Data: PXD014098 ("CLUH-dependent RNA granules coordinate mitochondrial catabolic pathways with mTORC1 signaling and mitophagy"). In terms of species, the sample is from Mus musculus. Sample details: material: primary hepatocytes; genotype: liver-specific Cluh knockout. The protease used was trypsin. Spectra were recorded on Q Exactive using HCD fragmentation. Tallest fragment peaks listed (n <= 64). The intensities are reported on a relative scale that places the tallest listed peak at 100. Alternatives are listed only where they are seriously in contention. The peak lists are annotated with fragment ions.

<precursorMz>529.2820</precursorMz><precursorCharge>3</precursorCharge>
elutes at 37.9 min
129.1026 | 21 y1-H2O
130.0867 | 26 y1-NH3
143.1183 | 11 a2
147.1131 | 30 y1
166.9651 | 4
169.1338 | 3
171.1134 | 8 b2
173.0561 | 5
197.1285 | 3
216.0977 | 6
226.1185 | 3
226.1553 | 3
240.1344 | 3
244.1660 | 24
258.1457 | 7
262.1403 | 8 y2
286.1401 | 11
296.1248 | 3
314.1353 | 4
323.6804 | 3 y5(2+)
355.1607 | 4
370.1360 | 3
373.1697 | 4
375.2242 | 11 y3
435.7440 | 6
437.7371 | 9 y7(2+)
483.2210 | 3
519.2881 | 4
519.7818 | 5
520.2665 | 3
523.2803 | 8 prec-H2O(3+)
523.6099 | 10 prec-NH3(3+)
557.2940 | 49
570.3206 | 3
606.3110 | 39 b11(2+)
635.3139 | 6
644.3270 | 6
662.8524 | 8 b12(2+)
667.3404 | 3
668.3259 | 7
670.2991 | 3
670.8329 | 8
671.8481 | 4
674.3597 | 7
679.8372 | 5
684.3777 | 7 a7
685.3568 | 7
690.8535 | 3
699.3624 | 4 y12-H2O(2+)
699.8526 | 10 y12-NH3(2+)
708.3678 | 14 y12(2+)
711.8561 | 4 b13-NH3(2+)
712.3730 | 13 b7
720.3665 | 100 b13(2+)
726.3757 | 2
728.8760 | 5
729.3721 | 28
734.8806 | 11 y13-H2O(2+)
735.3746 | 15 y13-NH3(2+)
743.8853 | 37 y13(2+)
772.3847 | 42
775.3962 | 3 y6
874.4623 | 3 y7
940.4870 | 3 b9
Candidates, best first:
* VAQRAGEVERDLDK	99%
Mods: none; Molecular formula: C65H112N22O24; Precursor error: +1.4 ppm; Backbone bonds with an ion: 8 of 13; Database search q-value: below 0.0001; Protein: Plectin (Plec, Q9QXS1); Organism: Mus musculus; Measured neutral mass: 1584.824 Da
Another precursor seems to contribute: DGLSQPSEPK/2 at m/z 529.26, with b2 173.0561, y2 244.1660, b3 286.1401, b4 373.1697, y5 557.2940, y6 685.3568, y7 772.3847